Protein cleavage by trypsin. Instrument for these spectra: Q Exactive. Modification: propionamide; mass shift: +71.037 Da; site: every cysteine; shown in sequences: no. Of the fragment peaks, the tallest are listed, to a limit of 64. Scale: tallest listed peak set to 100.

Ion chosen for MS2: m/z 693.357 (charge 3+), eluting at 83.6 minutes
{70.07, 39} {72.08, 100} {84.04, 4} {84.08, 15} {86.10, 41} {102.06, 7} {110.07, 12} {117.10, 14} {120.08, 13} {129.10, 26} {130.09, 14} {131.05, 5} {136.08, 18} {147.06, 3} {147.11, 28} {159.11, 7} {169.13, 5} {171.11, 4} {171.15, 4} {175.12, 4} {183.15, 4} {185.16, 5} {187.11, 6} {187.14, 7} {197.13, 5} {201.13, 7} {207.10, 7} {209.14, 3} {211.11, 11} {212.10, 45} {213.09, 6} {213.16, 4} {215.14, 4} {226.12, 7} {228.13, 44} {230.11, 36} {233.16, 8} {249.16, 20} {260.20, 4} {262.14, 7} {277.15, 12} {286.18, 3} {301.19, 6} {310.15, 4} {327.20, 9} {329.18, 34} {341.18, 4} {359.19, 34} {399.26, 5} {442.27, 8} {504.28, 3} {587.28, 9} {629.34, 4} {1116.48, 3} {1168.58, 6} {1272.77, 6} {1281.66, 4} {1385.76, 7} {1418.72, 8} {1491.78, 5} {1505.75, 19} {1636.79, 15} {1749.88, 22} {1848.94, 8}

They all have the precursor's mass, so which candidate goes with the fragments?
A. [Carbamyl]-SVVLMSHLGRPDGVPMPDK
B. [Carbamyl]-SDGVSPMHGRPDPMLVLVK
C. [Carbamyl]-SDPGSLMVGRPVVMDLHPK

Answer: A
How many b and y ions does each candidate match? 16 for A, 2 for B and 2 for C.

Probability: 0.90
Fragment ions:
ion	m/z
Imm-V	72.08
b2-H2O	212.10
Imm-L/I	86.10
Imm-P	70.07
b2	230.11
y3	359.19
b3	329.18
y1	147.11
y1-H2O	129.10
y16	1749.88
y14	1505.75
Imm-K-NH3	84.08
y15	1636.79
y1-NH3	130.09
Imm-H	110.07
y5	587.28
y17	1848.94
b4	442.27
y13	1418.72
y2	262.14
a3	301.19
y11	1168.58
int PD	213.09
int VL-CO	185.16
int VP-CO	169.13
int VP	197.13
b14	1491.78
b1	131.05
int VL	213.16
y12	1281.66
y3-H2O	341.18
int LG	171.11